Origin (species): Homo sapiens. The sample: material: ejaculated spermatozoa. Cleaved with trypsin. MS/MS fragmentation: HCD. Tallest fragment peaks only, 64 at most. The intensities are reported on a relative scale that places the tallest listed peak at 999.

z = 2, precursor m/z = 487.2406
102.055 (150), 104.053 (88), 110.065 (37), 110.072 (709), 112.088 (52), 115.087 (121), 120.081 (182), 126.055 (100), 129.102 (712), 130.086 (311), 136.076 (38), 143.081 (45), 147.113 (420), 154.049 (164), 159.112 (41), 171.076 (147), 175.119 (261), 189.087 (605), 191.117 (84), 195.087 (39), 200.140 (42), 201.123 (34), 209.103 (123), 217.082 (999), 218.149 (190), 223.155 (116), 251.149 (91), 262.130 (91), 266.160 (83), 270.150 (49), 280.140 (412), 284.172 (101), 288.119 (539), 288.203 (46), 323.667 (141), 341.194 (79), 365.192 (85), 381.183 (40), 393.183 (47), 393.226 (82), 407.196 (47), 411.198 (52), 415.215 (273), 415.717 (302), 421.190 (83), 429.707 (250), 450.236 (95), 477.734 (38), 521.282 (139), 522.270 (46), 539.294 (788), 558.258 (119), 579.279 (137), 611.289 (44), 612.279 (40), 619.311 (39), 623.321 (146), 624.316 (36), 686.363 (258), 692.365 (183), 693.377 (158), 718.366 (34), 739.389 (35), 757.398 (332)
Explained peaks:
ion	m/z
y1 +K	147.113
y2 +H	284.172
y3 +G	341.194
y5 +PT	539.294
y5 2+	270.150
y6 +F	686.363
y7 +A	757.398
b2 +SE	217.082
b3 +A	288.119
y1-H2O	129.102
y1-NH3	130.086
y2-H2O	266.160
y5-H2O	521.282
y5-NH3	522.270
y7-H2O	739.389
a2	189.087
int(GH)	195.087
imm E	102.055
imm H	110.072
imm F	120.081
Peptide: SEAFPTGHK (confidence 0.99)
Chemical formula: C43H64N12O14 | Calculated mass: 972.4665 Da | Precursor error: +0.2 ppm | Matched intensity: 58% | From protein: Spermatogenesis-associated protein 31E1 (SPATA31E1, Q6ZUB1) | Residues: 946-954 | Protein's organism: Homo sapiens | Observed mass: 972.467 Da | Order taken from the database: S1-E2, P5-T6